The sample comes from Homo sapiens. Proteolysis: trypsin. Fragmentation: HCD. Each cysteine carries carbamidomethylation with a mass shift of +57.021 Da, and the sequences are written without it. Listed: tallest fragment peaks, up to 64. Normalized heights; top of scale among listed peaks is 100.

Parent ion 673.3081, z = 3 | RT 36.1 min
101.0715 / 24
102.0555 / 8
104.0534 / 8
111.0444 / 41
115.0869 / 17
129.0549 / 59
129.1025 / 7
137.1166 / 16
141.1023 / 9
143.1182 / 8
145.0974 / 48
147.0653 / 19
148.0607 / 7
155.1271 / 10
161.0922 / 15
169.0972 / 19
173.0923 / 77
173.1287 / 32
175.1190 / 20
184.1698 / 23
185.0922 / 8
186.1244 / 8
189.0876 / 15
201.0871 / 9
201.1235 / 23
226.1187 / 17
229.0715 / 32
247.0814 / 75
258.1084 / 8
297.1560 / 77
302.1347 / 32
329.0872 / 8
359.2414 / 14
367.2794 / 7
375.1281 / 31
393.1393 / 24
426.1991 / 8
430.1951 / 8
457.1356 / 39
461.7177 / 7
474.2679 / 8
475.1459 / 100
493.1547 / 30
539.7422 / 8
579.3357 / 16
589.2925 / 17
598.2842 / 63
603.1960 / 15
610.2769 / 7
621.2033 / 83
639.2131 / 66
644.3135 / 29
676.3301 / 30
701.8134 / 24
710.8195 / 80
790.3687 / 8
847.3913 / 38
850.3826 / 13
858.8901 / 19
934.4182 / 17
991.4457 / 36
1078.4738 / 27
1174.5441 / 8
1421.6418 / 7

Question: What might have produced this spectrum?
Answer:
1. TAEPAQPSSASGSGNSDDAIR	0.99

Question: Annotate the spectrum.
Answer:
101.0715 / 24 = Q immonium
102.0555 / 8 = E immonium
104.0534 / 8 = none
111.0444 / 41 = none
115.0869 / 17 = none
129.0549 / 59 = none
129.1025 / 7 = none
137.1166 / 16 = none
141.1023 / 9 = none
143.1182 / 8 = none
145.0974 / 48 = a2+
147.0653 / 19 = none
148.0607 / 7 = none
155.1271 / 10 = none
161.0922 / 15 = none
169.0972 / 19 = none
173.0923 / 77 = b2+
173.1287 / 32 = none
175.1190 / 20 = y1+
184.1698 / 23 = none
185.0922 / 8 = none
186.1244 / 8 = none
189.0876 / 15 = none
201.0871 / 9 = none
201.1235 / 23 = none
226.1187 / 17 = none
229.0715 / 32 = none
247.0814 / 75 = none
258.1084 / 8 = none
297.1560 / 77 = int(PAQ)
302.1347 / 32 = b3+
329.0872 / 8 = none
359.2414 / 14 = y3+
367.2794 / 7 = none
375.1281 / 31 = none
393.1393 / 24 = none
426.1991 / 8 = int(EPAQ)
430.1951 / 8 = int(PSSAS)
457.1356 / 39 = none
461.7177 / 7 = none
474.2679 / 8 = y4+
475.1459 / 100 = none
493.1547 / 30 = none
539.7422 / 8 = y11++
579.3357 / 16 = none
589.2925 / 17 = y5+
598.2842 / 63 = b6+
603.1960 / 15 = none
610.2769 / 7 = none
621.2033 / 83 = none
639.2131 / 66 = none
644.3135 / 29 = none
676.3301 / 30 = y6+
701.8134 / 24 = y15-H2O++
710.8195 / 80 = y15++
790.3687 / 8 = y7+
847.3913 / 38 = y8+
850.3826 / 13 = y18-NH3++
858.8901 / 19 = y18++
934.4182 / 17 = y9+
991.4457 / 36 = y10+
1078.4738 / 27 = y11+
1174.5441 / 8 = none
1421.6418 / 7 = none